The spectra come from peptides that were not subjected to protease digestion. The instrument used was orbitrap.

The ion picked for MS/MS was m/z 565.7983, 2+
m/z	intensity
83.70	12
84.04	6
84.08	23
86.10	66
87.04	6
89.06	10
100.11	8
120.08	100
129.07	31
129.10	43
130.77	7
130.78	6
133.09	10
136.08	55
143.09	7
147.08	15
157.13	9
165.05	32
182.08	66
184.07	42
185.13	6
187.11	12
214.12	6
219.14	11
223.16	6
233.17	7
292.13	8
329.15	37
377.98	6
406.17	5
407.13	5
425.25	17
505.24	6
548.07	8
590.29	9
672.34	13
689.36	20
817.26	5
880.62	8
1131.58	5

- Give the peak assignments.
  182.08 (y1+), 329.15 (y2+), 185.13 (b2+), 590.29 (b5+), 689.36 (b6+), 672.34 (b6-NH3+), 157.13 (a2+), 214.12 (int(NV)), 292.13 (int(YQ)), 406.17 (int(YQN)), 505.24 (int(YQNV)), 84.04 (imm. Q-NH3), 86.10 (imm. L/I), 120.08 (imm. F), 136.08 (imm. Y)

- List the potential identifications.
    ALYQNVLFY | secure, 99%

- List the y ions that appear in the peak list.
  y1 and y2.

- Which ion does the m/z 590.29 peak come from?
  That's b5+ at m/z 590.29, in other words the first 5 residues (ALYQN), charge 1+.